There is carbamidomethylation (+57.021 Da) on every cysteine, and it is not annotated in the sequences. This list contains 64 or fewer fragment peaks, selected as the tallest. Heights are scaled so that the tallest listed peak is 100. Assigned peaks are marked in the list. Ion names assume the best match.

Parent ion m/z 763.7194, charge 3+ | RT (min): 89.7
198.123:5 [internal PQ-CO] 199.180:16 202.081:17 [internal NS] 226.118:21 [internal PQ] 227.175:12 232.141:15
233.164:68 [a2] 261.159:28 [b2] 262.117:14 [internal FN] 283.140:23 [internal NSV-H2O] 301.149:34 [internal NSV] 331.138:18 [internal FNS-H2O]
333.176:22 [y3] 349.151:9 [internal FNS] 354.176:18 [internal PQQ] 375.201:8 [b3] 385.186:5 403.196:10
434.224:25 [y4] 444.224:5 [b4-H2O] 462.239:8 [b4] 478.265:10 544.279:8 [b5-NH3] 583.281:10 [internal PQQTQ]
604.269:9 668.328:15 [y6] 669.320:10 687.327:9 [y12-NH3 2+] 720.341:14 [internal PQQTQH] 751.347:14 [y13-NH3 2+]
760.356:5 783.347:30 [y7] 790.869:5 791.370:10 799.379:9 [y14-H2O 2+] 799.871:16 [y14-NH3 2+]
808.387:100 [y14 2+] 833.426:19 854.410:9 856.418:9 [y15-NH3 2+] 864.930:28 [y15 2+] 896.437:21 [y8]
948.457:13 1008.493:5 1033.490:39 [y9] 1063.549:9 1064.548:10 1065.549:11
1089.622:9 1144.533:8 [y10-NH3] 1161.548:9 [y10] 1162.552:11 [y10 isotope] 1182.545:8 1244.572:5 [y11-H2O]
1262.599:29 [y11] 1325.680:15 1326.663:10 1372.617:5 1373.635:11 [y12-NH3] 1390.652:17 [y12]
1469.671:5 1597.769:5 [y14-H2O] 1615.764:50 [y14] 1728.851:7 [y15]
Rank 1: IFNSVLPQQTQHIDSFTGEK
Confidence in the match: 0.99
PTMs: none
Monoisotopic mass: 2288.1437 Da
Bonds covered: 14 of 19

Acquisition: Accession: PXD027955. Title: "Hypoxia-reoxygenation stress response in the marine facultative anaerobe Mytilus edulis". The biological source of the sample is Mytilus edulis. The sample: material: digestive gland mitochondria; extract: phosphoprotein enrichment; treatment: normoxic control. The sample was digested using trypsin. Source instrument: Q Exactive.